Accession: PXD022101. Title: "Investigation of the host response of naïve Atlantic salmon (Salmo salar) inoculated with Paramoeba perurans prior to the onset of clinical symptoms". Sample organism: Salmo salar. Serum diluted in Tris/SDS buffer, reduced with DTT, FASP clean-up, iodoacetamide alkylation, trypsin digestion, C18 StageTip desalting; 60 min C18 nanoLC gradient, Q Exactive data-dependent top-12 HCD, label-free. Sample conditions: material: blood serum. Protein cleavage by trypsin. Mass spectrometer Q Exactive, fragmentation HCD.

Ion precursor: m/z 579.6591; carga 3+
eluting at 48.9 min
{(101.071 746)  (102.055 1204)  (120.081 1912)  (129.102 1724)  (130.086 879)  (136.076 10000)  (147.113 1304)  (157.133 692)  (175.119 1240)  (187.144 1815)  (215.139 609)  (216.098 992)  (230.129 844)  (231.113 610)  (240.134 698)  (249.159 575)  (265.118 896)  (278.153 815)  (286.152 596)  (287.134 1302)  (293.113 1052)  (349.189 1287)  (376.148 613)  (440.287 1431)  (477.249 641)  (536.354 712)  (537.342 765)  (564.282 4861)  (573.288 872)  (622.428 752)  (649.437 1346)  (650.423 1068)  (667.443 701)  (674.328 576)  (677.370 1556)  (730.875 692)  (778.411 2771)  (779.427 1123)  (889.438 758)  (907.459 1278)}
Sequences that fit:
1) QKLLALYETISQAMK: very high
Mods: none | Formula: C78H133N19O23S | Calculated mass: 1735.9542 Da | Explained intensity: 80% | Bonds covered: 9 of 14 | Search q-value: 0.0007 | Neutral mass: 1735.955 Da | Stretches of unproven order: Q1-L6
Labelled peaks:
{(101.071 746) [a1]  (102.055 1204) [imm. E]  (120.081 1912) [b2-H2O(2+)]  (129.102 1724) [y1-H2O]  (130.086 879) [y1-NH3]  (136.076 10000) [imm. Y]  (147.113 1304) [y1]  (157.133 692) [unassigned]  (175.119 1240) [unassigned]  (187.144 1815) [int TI-CO]  (215.139 609) [int TI]  (216.098 992) [int SQ]  (230.129 844) [unassigned]  (231.113 610) [unassigned]  (240.134 698) [b2-NH3]  (249.159 575) [unassigned]  (265.118 896) [int YE-CO]  (278.153 815) [y2]  (286.152 596) [unassigned]  (287.134 1302) [int SQA]  (293.113 1052) [int YE]  (349.189 1287) [y3]  (376.148 613) [unassigned]  (440.287 1431) [unassigned]  (477.249 641) [y4]  (536.354 712) [b5-H2O]  (537.342 765) [b5-NH3]  (564.282 4861) [y5]  (573.288 872) [unassigned]  (622.428 752) [unassigned]  (649.437 1346) [b6-H2O]  (650.423 1068) [b6-NH3]  (667.443 701) [b6]  (674.328 576) [unassigned]  (677.370 1556) [y6]  (730.875 692) [unassigned]  (778.411 2771) [y7]  (779.427 1123) [unassigned]  (889.438 758) [y8-H2O]  (907.459 1278) [y8]}